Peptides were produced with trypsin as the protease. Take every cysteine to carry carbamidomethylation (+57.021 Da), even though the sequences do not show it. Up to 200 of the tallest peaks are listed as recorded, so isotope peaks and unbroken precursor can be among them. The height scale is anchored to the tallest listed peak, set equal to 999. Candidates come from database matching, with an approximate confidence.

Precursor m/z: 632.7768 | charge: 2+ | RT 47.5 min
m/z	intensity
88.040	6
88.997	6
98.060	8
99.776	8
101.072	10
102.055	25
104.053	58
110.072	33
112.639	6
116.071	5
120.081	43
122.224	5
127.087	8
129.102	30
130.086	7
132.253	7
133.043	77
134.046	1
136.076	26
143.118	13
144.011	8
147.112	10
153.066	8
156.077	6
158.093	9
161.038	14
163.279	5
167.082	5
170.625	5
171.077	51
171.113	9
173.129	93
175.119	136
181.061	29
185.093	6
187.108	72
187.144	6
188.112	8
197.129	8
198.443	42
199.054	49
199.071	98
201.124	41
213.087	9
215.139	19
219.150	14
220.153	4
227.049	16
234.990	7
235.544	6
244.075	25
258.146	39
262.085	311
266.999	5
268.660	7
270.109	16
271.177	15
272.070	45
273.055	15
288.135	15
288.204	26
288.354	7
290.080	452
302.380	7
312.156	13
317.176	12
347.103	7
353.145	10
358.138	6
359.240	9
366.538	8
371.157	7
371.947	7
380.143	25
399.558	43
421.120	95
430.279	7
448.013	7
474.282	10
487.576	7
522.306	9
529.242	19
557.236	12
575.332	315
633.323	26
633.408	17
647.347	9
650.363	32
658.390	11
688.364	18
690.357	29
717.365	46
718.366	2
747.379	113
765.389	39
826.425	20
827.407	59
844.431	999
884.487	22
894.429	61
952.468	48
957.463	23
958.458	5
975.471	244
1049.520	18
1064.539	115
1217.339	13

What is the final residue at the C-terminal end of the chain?
R (arginine).

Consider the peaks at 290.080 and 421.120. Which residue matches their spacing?
The gap amounts to 131.040; the matching residue is methionine (M) at residue mass 131.040.

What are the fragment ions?
88.040 imm(D), 102.055 imm(E), 104.053 imm(M), 133.043 a1, 134.046 a1 13C, 158.093 y1-17, 175.119 y1, 262.085 a2, 270.109 internal PGD, 271.177 y2-17, 272.070 b2-18, 288.135 internal TW, 288.204 y2, 290.080 b2, 371.157 internal PGDT, 421.120 b3, 474.282 y3, 557.236 internal PGDTW, 575.332 y4, 690.357 y5, 747.379 y6, 826.425 y7-18, 827.407 y7-17, 844.431 y7, 957.463 y8-18, 958.458 y8-18 13C, 975.471 y8

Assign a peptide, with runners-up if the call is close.
CEMPGDTWIR
Chance of being right: 99%
Alternative assignments: none

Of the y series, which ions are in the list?
y1, y2, y3, y4, y5, y6, y7 and y8.

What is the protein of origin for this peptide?
non-specific serine/threonine protein kinase (A0A5K4ELN3), residues 5315 to 5324 (shared; other genes: 1).

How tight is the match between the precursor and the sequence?
Theoretical m/z 632.7761; mass error +1.1 ppm.